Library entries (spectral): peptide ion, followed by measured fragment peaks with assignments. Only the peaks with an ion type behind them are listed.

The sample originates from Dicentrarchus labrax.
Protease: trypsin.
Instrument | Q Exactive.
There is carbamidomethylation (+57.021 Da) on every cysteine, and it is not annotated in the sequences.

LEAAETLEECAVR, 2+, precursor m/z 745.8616
  133.043=11 imm(C(cam))
  175.119=31 y1
  201.087=12 int(EA)
  215.139=78 a2
  243.134=100 b2
  272.124=19 int(EAA)
  284.123=12 int(AET-H2O)
  302.134=14 int(AET)
  314.171=71 b3
  505.255=29 y4
  634.297=42 y5
  763.340=95 y6
  876.423=63 y7
  977.473=89 y8
  1088.496=17 y9-H2O
  1106.515=56 y9
  1177.546=26 y10
  1248.581=42 y11
Chance of being right: 0.99

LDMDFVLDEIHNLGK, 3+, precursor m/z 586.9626
  129.102=13 y1-H2O
  130.086=7 y1-NH3
  147.113=9 y1
  186.124=5 y2-H2O
  201.123=56 a2
  204.134=27 y2
  219.080=35 int(DM-CO)
  219.149=32 int(FV-CO)
  229.118=66 b2
  235.108=40 int(DF-CO)
  247.075=61 int(DM)
  247.144=17 int(FV)
  252.109=16 int(HN)
  263.102=44 int(DF)
  317.218=10 y3
  328.186=5 int(VLD)
  358.160=8 int(LDE)
  362.101=56 int(DMD)
  362.170=20 int(DFV)
  365.193=11 int(IHN)
  394.143=41 int(MDF)
  396.721=5 y7-H2O²⁺
  414.234=7 y4-NH3
  431.261=32 y4
  463.240=6 y8²⁺
  475.256=5 int(DFVL)
  493.211=6 int(MDFV)
  495.219=7 int(DEIH)
  509.170=16 int(DMDF)
  519.782=15 y9²⁺
  551.292=8 y5-NH3
  568.320=54 y5
  642.851=5 y11²⁺
  681.403=23 y6
  700.366=5 y12²⁺
  792.436=6 y7-H2O
  810.446=26 y7
  907.461=5 y8-H2O
  908.450=8 y8-NH3
  925.473=72 y8
  1020.547=7 y9-H2O
  1021.537=11 y9-NH3
  1038.557=100 y9
  1137.626=25 y10
  1284.695=6 y11
  1399.720=5 y12
Chance of being right: 0.99

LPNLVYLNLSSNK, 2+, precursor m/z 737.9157
  129.102=100 y1-H2O
  130.086=18 y1-NH3
  136.076=51 imm(Y)
  147.113=45 y1
  183.149=51 a2
  211.144=34 b2
  325.187=78 b3
  348.187=15 y3
  391.197=17 int(YLN)
  410.275=22 a4
  424.255=16 int(PNLV)
  435.220=17 y4
  438.271=28 b4
  548.303=15 y5
  775.428=31 y7
  938.490=46 y8
  1037.560=36 y9
Chance of being right: 0.99